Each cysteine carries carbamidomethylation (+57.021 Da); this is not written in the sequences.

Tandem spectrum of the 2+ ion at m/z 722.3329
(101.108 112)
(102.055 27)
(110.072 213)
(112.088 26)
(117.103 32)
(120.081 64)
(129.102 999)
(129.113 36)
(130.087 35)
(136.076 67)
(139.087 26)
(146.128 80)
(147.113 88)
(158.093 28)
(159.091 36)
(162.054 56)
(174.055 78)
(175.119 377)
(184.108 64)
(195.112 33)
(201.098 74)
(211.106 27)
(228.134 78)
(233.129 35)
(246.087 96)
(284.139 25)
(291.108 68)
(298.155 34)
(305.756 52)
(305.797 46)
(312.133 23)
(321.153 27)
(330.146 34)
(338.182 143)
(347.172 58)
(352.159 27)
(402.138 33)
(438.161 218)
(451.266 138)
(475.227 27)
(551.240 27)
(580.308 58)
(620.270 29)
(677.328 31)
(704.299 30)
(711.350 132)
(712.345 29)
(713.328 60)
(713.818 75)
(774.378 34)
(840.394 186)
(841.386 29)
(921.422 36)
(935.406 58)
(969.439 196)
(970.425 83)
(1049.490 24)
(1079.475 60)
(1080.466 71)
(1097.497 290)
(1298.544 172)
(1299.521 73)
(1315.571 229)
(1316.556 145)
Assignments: 175.119 is y1 | 338.182 is y2 | 451.266 is y3 | 580.308 is y4 | 711.350 is y5 | 840.394 is y6 | 969.439 is y7 | 1097.497 is y8 | 1315.571 is y9 | 347.172 is b2 | 475.227 is b3 | 158.093 is y1-NH3 | 321.153 is y2-NH3 | 1079.475 is y8-H2O | 1080.466 is y8-NH3 | 1298.544 is y9-NH3 | 330.146 is b2-NH3 | 101.108 is a1 | 713.328 is precursor-H2O^2+ | 713.818 is precursor-NH3^2+ | 102.055 is E immonium | 112.088 is R-NH3 immonium | 129.113 is R immonium | 136.076 is Y immonium | 159.091 is W immonium
Proposed peptide: KW[Dioxidation]QEEMELYR (0.90)
PTMs: dioxidation on W2; Chemical formula: C63H94N16O21S; Theoretical neutral mass: 1442.6500 Da; Share of listed intensity explained: 45%; Order not fixed by the main ion series: none

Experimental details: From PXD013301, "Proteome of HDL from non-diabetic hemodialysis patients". The origin of the sample is Homo sapiens. The proteins had been digested by trypsin. MS/MS acquired on Q Exactive.